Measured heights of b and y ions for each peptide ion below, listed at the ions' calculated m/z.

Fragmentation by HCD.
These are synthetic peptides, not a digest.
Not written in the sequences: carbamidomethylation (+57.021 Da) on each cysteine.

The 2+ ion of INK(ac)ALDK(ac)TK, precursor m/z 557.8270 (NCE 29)
<peaks>
147.11(3) y(1)
228.13(22) b(2)
398.24(51) b(3)
418.27(19) y(3)
444.26(36) y(7)^2
469.28(14) b(4)
501.28(26) y(8)^2
533.29(42) y(4)
582.36(4) b(5)
646.38(67) y(5)
697.39(2) b(6)
717.41(100) y(6)
887.52(48) y(7)
1001.56(18) y(8)
</peaks>

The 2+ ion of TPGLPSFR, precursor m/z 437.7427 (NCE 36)
<peaks>
175.12(22) y(1)
199.11(13) b(2)
253.64(7) y(4)^2
256.13(22) b(3)
322.19(3) y(2)
369.21(2) b(4)
387.22(5) y(7)^2
409.22(8) y(3)
506.27(100) y(4)
619.36(11) y(5)
676.38(58) y(6)
773.43(8) y(7)
</peaks>

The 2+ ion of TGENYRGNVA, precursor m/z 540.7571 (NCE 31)
<peaks>
159.08(55) b(2)
189.12(21) y(2)
288.12(24) b(3)
402.16(6) b(4)
446.70(44) b(8)^2
496.23(26) b(9)^2
516.29(15) y(5)
679.35(25) y(6)
721.33(12) b(6)
778.35(7) b(7)
793.40(72) y(7)
892.39(100) b(8)
922.44(35) y(8)
979.46(42) y(9)
991.46(8) b(9)
</peaks>